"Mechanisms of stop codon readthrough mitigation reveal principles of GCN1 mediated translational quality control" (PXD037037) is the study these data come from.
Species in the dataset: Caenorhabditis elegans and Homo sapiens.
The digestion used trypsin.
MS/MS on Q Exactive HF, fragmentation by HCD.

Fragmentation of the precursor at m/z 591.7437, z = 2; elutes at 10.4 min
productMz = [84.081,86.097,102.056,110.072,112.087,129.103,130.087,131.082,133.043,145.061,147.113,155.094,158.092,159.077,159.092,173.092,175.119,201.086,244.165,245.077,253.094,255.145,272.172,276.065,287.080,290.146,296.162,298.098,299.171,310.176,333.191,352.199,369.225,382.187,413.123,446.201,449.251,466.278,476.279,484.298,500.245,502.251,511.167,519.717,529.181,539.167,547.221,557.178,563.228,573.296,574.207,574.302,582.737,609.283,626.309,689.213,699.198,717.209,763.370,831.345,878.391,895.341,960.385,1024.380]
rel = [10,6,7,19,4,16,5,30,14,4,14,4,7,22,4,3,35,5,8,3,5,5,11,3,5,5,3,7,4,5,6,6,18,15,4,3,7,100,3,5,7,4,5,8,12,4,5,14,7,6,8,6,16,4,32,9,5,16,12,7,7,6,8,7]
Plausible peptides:
#1 GSC(+57.02)DHC(+57.02)PPPR - 99%
Mods: carbamidomethylation on C3 and carbamidomethylation on C6
Monoisotopic mass: 1181.4706 Da
Error: +1.9 ppm
Explained intensity: 63%
Stretches of unproven order: none
Annotation: 175.12 y1; 272.17 y2; 369.23 y3; 466.28 y4; 626.31 y5; 763.37 y6; 382.19 y6^2; 878.39 y7; 519.72 y8^2; 563.23 y9^2; 145.06 b2; 557.18 b5; 717.21 b6; 158.09 y1-NH3; 255.15 y2-NH3; 352.20 y3-NH3; 449.25 y4-NH3; 609.28 y5-NH3; 287.08 b3-H2O; 539.17 b5-H2O; 699.20 b6-H2O; 529.18 a5; 689.21 a6; 582.74 parent-H2O^2; 253.09 int DH; 276.07 int C(+57.02)D; 298.10 int HC(+57.02); 413.12 int C(+57.02)DH; 110.07 immonium H; 112.09 immonium R-NH3; 133.04 immonium C(cam)